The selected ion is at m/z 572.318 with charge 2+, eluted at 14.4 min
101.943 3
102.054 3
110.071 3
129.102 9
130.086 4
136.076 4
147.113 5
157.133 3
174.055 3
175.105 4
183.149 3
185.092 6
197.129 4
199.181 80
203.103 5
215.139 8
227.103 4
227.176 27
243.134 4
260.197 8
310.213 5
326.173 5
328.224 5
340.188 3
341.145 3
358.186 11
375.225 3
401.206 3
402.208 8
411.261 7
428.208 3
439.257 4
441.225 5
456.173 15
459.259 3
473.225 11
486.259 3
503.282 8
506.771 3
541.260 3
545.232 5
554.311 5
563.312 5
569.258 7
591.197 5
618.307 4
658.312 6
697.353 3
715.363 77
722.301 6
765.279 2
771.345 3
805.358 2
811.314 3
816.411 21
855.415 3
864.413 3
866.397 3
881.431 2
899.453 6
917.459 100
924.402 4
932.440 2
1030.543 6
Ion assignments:
- 147.11: y1
- 260.20: y2
- 375.23: y3
- 503.28: y4
- 618.31: y5
- 715.36: y6
- 358.19: y6++
- 816.41: y7
- 917.46: y8
- 1030.54: y9
- 227.18: b2
- 328.22: b3
- 129.10: y1-H2O
- 130.09: y1-NH3
- 486.26: y4-NH3
- 697.35: y6-H2O
- 899.45: y8-H2O
- 506.77: y9-H2O++
- 310.21: b3-H2O
- 411.26: b4-H2O
- 199.18: a2
- 563.31: precursor-H2O++
- 185.09: int(TT-H2O)
- 197.13: int(IT-H2O)
- 203.10: int(TT)
- 215.14: int(IT)
- 341.15: int(PDQ)
- 456.17: int(PDQD)
- 569.26: int(PDQDL)
Top hit: LITTPDQDLK
Match confidence: confident
Could also be: none
PTMs: none
Theoretical neutral mass: 1142.6183 Da
Explained intensity: 76%
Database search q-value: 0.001
Neutral mass: 1142.621 Da
Residues the ladder does not order: none

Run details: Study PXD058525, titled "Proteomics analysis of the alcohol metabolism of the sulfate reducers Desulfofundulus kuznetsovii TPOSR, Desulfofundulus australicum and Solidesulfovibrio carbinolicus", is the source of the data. Experimental condition: organism: Desulfofundulus kuznetsovii; strain: TPOSR; material: cells; genotype: wild type; treatment: electron donor: butanol; dose: 5 mM; medium: sulfate basal medium with cobalt and vitamin B12; time: mid-exponential phase; setting: 55 °C. Cleaved with trypsin. The instrument in this experiment was Orbitrap Exploris 480; ions were fragmented by HCD.